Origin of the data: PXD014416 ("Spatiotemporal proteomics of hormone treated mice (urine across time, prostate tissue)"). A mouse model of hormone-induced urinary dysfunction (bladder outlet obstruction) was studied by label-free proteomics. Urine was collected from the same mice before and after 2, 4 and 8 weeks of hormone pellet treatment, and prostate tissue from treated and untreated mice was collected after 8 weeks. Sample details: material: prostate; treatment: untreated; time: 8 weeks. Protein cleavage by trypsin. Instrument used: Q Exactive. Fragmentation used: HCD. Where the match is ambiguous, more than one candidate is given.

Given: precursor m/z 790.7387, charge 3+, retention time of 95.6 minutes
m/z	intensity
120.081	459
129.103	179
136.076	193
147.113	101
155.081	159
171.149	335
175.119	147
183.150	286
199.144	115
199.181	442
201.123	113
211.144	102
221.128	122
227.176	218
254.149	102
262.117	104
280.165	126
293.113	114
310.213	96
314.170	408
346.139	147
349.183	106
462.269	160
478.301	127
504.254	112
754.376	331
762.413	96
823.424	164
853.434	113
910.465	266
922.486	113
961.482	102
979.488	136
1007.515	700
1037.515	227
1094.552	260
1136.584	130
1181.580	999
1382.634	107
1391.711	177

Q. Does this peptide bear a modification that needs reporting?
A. None.

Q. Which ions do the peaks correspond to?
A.
120.081: immonium F
136.076: immonium Y
155.081: internal PG
175.119: y1
183.150: internal PI-CO
199.181: a2
201.123: internal IS
211.144: internal PI
227.176: b2
254.149: internal PGV
262.117: internal FN
293.113: internal YE
310.213: b3-H2O
349.183: y3
462.269: y4
504.254: y9²⁺
754.376: y6
853.434: y7
910.465: y8
961.482: b9-H2O
979.488: b9
1007.515: y9
1094.552: y10
1181.580: y11
1391.711: y13

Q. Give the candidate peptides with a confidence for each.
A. LITFDGAFNPISSPGVYELSSR 99%

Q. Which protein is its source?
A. Mucin-2 (Fcgbpl1, E9PVG8), residues 2419 to 2440.

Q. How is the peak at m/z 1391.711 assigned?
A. Ion y13 is the peak at m/z 1391.711: the last 13 residues (PISSPGVYELSSR), charge 1+.